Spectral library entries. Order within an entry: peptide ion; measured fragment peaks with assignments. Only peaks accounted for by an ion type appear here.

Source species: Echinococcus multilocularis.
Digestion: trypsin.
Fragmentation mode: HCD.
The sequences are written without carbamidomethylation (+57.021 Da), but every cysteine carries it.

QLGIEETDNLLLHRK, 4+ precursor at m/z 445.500
(129.102 50) [y1-H2O] (130.086 18) [y1-NH3] (147.113 30) [y1] (214.155 32) [a2] (224.139 22) [b2-H2O] (225.123 36) [b2-NH3]
(242.150 48) [b2] (281.160 40) [b3-H2O] (299.171 65) [b3] (303.214 33) [y2] (331.124 21) [TDN internal] (333.724 17) [y5²⁺]
(343.161 20) [DNL internal] (384.259 16) [a4] (390.266 16) [y6²⁺] (394.245 39) [b4-H2O] (412.256 25) [b4] (440.273 78) [y3]
(447.290 26) [y7²⁺] (504.802 32) [y8²⁺] (523.288 19) [b5-H2O] (553.357 100) [y4] (555.323 48) [y9²⁺] (610.843 15) [y10-H2O²⁺]
(779.526 20) [y6]
Chance of being right: 0.99

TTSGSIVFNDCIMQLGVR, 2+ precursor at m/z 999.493
(173.128 8) [SI-CO internal] (175.106 6) [a2] (175.121 22) [y1] (185.092 14) [b2-H2O] (185.165 5) [IV-CO internal] (201.123 9) [SI internal]
(203.102 14) [b2] (213.160 5) [IV internal] (214.082 8) [SGS-H2O internal] (232.093 10) [SGS internal] (240.134 8) [GSI-H2O internal] (258.145 5) [GSI internal]
(272.124 8) [b3-H2O] (299.173 9) [QLG internal] (329.145 7) [b4-H2O] (331.208 38) [y3] (345.175 9) [SGSI internal] (416.178 25) [b5-H2O]
(434.187 10) [b5] (444.296 20) [y4] (476.215 6) [VFND internal] (519.279 9) [a6] (529.262 19) [b6-H2O] (547.271 7) [b6]
(572.353 19) [y5] (628.327 6) [b7-H2O] (703.391 31) [y6] (816.475 14) [y7] (976.506 43) [y8] (1091.532 29) [y9]
(1205.574 59) [y10] (1335.616 7) [y11-NH3] (1352.645 100) [y11] (1434.684 5) [y12-NH3] (1451.712 61) [y12] (1564.797 6) [y13]
(1565.802 7) [y13+i]
Chance of being right: 0.99

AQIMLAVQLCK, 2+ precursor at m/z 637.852
(101.072 15) [imm(Q)] (104.053 7) [imm(M)] (129.102 33) [y1-H2O] (130.087 9) [y1-NH3] (133.043 6) [imm(C(cam))] (147.113 18) [y1]
(183.076 34) [b2-NH3] (200.103 100) [b2] (299.171 11) [AVQ internal] (307.143 23) [y2] (313.188 25) [b3] (412.256 6) [LAVQ internal]
(415.239 5) [MLAV internal] (420.228 16) [y3] (530.276 6) [y4-H2O] (531.260 10) [y4-NH3] (548.287 12) [y4] (647.354 15) [y5]
(718.391 24) [y6] (962.515 20) [y8] (1075.600 13) [y9]
Chance of being right: 0.99

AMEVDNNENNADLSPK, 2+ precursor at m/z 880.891
(129.102 19) [y1-H2O] (130.087 8) [y1-NH3] (147.113 21) [y1] (175.090 87) [a2] (183.113 14) [LS-H2O internal] (185.092 5) [SP internal]
(201.122 17) [LS internal] (203.085 100) [b2] (211.108 8) [EV-H2O internal] (215.104 5) [VD internal] (226.155 14) [y2-H2O] (229.094 5) [NN internal]
(229.118 6) [EV internal] (230.078 8) [DN internal] (244.165 80) [y2] (261.089 19) [ME internal] (331.198 57) [y3] (332.127 74) [b3]
(360.156 5) [MEV internal] (426.271 8) [y4-H2O] (444.282 26) [y4] (473.162 5) [DNNE internal] (475.186 5) [MEVD internal] (559.308 21) [y5]
(630.348 14) [y6] (744.391 12) [y7] (858.438 26) [y8] (969.458 7) [y9-H2O] (987.473 22) [y9] (1084.480 6) [y10-NH3]
(1101.522 18) [y10] (1198.530 6) [y11-NH3] (1215.557 15) [y11] (1313.569 5) [y12-NH3] (1330.584 28) [y12] (1429.655 8) [y13]
Chance of being right: 0.99

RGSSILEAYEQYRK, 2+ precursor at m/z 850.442
(129.102 12) [y1-H2O] (130.085 6) [y1-NH3] (136.076 12) [imm(Y)] (147.113 10) [y1] (286.185 3) [y2-NH3] (388.193 4) [b4]
(449.249 4) [y3-NH3] (594.337 15) [y4] (614.358 5) [b6] (715.408 3) [a7] (726.383 3) [b7-NH3] (743.401 14) [b7]
(763.391 4) [y13-H2O²⁺] (768.877 4) [b13-NH3²⁺] (777.389 26) [b13²⁺] (814.437 7) [b8] (841.441 24) [parent-H2O²⁺] (841.929 100) [parent-NH3²⁺]
(886.434 3) [y6] (957.478 14) [y7] (977.499 6) [b9] (1078.553 5) [a10] (1086.526 5) [y8] (1089.528 3) [b10-NH3]
(1106.548 19) [b10] (1199.603 6) [y9] (1234.626 9) [b11] (1312.691 3) [y10] (1369.665 3) [a12] (1397.658 7) [b12]
(1543.784 6) [y13]
Chance of being right: 0.99